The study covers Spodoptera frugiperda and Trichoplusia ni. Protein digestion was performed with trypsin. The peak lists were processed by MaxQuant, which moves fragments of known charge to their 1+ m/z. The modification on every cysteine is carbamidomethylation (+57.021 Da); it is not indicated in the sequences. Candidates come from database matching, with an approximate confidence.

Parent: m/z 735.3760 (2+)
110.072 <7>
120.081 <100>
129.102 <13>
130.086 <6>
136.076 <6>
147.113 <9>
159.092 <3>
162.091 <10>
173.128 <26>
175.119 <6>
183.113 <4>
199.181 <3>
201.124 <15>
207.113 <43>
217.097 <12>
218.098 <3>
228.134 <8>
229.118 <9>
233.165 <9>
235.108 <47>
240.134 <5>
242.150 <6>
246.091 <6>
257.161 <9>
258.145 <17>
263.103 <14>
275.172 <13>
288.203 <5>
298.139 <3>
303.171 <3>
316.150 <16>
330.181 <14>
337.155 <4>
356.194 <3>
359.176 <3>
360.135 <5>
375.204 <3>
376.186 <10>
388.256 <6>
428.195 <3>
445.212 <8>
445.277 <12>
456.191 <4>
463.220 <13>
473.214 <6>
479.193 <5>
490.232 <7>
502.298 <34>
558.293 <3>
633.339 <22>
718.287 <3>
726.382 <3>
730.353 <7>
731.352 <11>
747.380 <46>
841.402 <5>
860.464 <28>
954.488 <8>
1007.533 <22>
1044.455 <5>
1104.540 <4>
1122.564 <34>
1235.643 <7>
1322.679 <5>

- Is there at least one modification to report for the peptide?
  No, nothing to report.

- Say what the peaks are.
  y1 = 147.113, y2 = 275.172, y3 = 388.256, y4 = 445.277, y5 = 502.298, y6 = 633.339, y7 = 747.380, y8 = 860.464, y9 = 1007.533, y10 = 1122.564, y11 = 1235.643, y12 = 1322.679, b2 = 235.108, b4 = 463.220, y1-H2O = 129.102, y1-NH3 = 130.086, y2-H2O = 257.161, y2-NH3 = 258.145, y7-NH3 = 730.353, y10-H2O = 1104.540, b2-H2O = 217.097, b3-H2O = 330.181, b4-H2O = 445.212, a2 = 207.113, internal-SI-CO = 173.128, internal-SI-H2O = 183.113, internal-SI = 201.124, internal-NM-CO = 218.098, internal-IN = 228.134, internal-ID = 229.118, internal-LQ = 242.150, internal-NM = 246.091, internal-DF = 263.103, internal-SID-H2O = 298.139, internal-SID = 316.150, internal-GGLQ = 356.194, internal-INM = 359.176, internal-NMGG = 360.135, internal-FIN = 375.204, internal-IDF = 376.186, internal-DFIN = 490.232, imm. F = 120.081

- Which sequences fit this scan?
  FSIDFINMGGLQK - 0.99